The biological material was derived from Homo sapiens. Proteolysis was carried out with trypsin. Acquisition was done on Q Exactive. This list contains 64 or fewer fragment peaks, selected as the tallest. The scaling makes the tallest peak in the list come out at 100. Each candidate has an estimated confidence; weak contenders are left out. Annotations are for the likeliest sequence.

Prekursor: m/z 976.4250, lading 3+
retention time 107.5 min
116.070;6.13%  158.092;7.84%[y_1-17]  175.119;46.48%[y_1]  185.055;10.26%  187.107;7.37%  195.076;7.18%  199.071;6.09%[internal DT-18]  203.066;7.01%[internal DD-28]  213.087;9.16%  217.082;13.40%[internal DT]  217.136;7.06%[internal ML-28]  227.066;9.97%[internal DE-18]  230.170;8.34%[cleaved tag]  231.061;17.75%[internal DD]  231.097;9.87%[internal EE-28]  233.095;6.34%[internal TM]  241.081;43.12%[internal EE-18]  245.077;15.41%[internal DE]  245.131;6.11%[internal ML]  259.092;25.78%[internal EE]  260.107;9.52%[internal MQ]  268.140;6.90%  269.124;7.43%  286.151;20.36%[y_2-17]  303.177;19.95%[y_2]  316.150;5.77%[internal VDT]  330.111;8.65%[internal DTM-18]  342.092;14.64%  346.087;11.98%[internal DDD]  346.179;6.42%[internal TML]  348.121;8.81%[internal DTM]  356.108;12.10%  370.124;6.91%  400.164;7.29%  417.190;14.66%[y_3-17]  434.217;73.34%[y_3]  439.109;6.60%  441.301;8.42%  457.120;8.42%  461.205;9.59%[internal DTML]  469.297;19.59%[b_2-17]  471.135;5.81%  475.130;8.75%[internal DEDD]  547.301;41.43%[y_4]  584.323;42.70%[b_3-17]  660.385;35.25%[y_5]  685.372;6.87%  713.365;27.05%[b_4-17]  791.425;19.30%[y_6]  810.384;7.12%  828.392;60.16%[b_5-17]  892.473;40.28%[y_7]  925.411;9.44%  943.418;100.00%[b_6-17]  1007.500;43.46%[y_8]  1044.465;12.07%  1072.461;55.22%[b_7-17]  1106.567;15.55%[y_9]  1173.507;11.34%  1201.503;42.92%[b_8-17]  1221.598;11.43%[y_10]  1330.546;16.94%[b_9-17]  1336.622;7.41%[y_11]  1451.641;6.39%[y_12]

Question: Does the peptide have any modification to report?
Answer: The answer is yes: a TMT 6/10/11-plex tag on K2.

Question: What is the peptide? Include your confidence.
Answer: QK[TMT6plex]DEDDEEEEDDDVDTMLIMQR
Est. probability: 99%

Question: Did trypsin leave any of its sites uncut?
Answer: Number missed: 1, directly after K2.

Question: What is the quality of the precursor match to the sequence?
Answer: A theoretical m/z of 976.4251 puts the error at -0.1 ppm.

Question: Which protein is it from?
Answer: Afadin (AFDN, P55196), residues 1575 to 1596.